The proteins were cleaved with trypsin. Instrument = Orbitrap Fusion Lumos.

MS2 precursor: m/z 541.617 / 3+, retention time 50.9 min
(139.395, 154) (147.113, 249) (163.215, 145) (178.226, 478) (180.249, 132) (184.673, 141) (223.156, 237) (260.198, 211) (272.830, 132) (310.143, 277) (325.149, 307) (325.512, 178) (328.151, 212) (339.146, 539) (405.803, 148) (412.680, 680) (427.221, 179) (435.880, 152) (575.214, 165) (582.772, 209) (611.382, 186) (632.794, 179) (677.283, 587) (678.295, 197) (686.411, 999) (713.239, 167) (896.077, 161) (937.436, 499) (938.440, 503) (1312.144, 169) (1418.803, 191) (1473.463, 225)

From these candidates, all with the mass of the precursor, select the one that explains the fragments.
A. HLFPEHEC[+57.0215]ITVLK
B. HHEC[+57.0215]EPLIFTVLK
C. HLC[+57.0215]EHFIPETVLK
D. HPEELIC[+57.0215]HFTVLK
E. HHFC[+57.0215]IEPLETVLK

Option C, HLC[+57.0215]EHFIPETVLK. b and y ions matched: 3 for A, 3 for B, 8 for C, 3 for D and 4 for E.

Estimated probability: 0.99
Ion assignments:
* 147.113 = y(1)
* 223.156 = a(2)
* 260.198 = y(2)
* 310.143 = internal PET-H2O
* 328.151 = internal PET
* 339.146 = b(5) 2+
* 412.680 = b(6) 2+
* 427.221 = internal PETV
* 632.794 = b(10) 2+
* 677.283 = b(5)
* 686.411 = y(6)
* 937.436 = b(7)
* 938.440 = b(7) iso1